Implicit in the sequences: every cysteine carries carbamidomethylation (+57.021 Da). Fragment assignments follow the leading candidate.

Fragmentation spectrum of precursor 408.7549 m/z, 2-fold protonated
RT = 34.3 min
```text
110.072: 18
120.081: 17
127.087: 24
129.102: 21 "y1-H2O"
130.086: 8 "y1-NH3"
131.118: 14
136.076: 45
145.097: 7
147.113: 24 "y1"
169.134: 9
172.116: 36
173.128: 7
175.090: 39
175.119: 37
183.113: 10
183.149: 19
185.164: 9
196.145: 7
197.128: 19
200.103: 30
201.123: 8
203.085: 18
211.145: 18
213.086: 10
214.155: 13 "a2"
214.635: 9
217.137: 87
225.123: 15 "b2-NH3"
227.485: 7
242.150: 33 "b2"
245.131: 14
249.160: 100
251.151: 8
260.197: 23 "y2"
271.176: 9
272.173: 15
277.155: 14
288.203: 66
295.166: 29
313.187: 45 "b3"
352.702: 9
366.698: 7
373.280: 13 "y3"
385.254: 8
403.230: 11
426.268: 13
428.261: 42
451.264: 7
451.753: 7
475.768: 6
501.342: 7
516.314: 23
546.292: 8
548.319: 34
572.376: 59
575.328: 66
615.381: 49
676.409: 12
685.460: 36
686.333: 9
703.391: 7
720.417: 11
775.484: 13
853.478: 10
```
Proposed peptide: QLAMILK
Conf.: 0.70
Neutral mass: 815.495 Da

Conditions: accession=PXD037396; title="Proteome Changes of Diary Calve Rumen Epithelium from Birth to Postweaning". The origin of the sample is Bos taurus. Recorded for this sample: strain: Holstein; material: rumen epithelium. Digestion was done with trypsin. The instrument in this experiment was Q Exactive HF; ions were fragmented by HCD.